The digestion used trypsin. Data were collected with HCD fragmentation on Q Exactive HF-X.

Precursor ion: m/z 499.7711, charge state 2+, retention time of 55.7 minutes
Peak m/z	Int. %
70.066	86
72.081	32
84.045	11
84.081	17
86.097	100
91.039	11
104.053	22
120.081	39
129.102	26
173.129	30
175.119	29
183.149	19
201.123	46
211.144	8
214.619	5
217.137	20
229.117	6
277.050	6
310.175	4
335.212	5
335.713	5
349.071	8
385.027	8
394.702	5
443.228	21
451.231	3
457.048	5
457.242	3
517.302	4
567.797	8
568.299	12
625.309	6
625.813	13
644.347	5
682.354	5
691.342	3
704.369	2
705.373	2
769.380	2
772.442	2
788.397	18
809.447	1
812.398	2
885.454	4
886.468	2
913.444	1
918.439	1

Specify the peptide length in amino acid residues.
8 residues long.

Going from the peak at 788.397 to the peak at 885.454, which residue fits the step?
Subtraction gives 97.057, which matches the residue mass of proline (P) (97.053).

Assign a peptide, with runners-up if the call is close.
#1 IPPSFFYK (almost certain, 98%)

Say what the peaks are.
ion	m/z
imm(P)	70.066
imm(K-17)	84.081
imm(L/I)	86.097
imm(F)	120.081
y1-18	129.102
a2	183.149
b2	211.144
y2	310.175
y6^2	394.702
y7^2	443.228
y3	457.242
y5	691.342
y6	788.397
y7	885.454